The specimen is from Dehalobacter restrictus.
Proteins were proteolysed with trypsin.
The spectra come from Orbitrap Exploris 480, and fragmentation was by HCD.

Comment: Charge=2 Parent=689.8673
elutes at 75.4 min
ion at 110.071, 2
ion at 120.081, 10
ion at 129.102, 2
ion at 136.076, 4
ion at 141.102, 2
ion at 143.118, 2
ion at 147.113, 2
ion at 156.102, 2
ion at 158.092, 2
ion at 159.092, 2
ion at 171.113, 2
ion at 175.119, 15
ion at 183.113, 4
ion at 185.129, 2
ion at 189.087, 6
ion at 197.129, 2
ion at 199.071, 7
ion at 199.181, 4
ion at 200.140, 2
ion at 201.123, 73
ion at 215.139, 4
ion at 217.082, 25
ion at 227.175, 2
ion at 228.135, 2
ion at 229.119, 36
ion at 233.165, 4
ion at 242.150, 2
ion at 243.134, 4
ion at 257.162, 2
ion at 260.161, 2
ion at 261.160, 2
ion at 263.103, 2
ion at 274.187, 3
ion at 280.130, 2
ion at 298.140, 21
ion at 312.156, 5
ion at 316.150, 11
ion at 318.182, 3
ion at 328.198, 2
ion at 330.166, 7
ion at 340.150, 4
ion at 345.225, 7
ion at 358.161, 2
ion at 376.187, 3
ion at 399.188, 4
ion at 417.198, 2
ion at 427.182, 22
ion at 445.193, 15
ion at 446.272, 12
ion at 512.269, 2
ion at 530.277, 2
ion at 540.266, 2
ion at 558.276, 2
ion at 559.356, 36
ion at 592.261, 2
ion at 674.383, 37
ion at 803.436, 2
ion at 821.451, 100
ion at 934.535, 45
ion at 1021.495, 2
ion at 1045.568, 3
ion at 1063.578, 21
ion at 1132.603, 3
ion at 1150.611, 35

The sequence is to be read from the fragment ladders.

The uncharged mass of the precursor at m/z 689.8673 (2+) is 1377.720 Da.

y fragments, read from the C-terminus, starting with one water and one proton (19.018):
y1 175.119: +156.101 = R
y2 274.187: +99.068 = V
y3 345.225: +71.038 = A
y4 446.272: +101.047 = T
y5 559.356: +113.084 = L/I
y6 674.383: +115.027 = D
y7 821.451: +147.068 = F
y8 934.535: +113.084 = L/I
y9 1063.578: +129.043 = E
y10 1150.611: +87.033 = S
Beyond the last y ion, up to the whole peptide (MH+): 228.12 = maybe D + L/I, or E + V; order not shown

Here is the b series, read from the N-terminus and starting from a proton (1.007):
b2 229.119: +228.112 = maybe D + L/I, or E + V, or M + P; order not shown
b3 316.150: +87.031 = S
b4 445.193: +129.043 = E
b5 558.276: +113.083 = L/I

What the steps support is [228.112 Da]SELFDLTAVR; they leave the rest open. L stands for leucine or isoleucine, which have the same mass.

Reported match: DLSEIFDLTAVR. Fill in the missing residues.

The gap of 228.112 is DL, calculated 228.111.
Total: 1377.714 Da calculated, 1377.720 Da from the precursor.

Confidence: 99%
Peak labels: 120.081 imm(F), 143.118 internal AV-CO, 158.092 y1-NH3, 171.113 internal AV, 175.119 y1, 189.087 internal SE-CO, 197.129 internal LT-H2O, 199.071 internal SE-H2O, 201.123 a2, 215.139 internal LT, 217.082 internal SE, 229.119 b2, 233.165 internal IF-CO, 243.134 internal EI, 257.162 y2-NH3, 261.160 internal IF, 263.103 internal FD, 274.187 y2, 298.140 b3-H2O, 312.156 internal LSE-H2O, 316.150 b3, 328.198 y3-NH3, 330.166 internal LSE, 345.225 y3, 376.187 internal IFD, 417.198 a4, 427.182 b4-H2O, 445.193 b4, 446.272 y4, 540.266 b5-H2O, 558.276 b5, 559.356 y5, 674.383 y6, 803.436 y7-H2O, 821.451 y7, 934.535 y8, 1045.568 y9-H2O, 1063.578 y9, 1132.603 y10-H2O, 1150.611 y10